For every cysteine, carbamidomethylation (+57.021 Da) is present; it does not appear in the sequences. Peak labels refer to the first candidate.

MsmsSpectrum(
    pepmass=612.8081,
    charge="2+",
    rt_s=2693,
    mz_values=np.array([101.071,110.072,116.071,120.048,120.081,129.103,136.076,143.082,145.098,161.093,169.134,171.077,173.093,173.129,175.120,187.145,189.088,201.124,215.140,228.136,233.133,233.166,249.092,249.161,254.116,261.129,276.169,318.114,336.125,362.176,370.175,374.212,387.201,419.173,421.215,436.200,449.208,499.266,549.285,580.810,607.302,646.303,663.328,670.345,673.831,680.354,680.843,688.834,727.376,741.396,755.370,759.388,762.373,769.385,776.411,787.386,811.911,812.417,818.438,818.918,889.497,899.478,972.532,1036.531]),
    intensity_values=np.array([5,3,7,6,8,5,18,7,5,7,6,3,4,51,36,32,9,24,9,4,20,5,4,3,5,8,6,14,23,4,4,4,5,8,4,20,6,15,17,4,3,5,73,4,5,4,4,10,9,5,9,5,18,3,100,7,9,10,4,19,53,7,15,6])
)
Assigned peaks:
776.411 y6
663.328 y5
889.497 y7
175.120 y1
336.125 b3
436.200 y3
233.133 int(M[+15.9949]I-28)
549.285 y4
972.532 y8-64
318.114 b3-18
189.088 b2
261.129 int(M[+15.9949]I)
419.173 y3-17
161.093 a2
1036.531 y8
276.169 y2
449.208 b4
646.303 y5-17
759.388 y6-17
421.215 a4
580.810 precursor-64(2+)
228.136 int(LN)
374.212 int(M[+15.9949]IL)
362.176 int(TM[+15.9949]I)
249.092 int(TM[+15.9949])
171.077 b2-18
Putative IDs:
1. STM[+15.9949]ILNICTR | very strong
Matched intensity: 56%; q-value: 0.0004; Protein's organism: Zalophus californianus

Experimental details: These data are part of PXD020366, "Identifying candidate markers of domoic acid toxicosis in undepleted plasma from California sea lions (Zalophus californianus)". The sample originates from Zalophus californianus. The sample: material: plasma, undepleted. Digestion of the proteins employed trypsin. These spectra were measured on Orbitrap Fusion Lumos.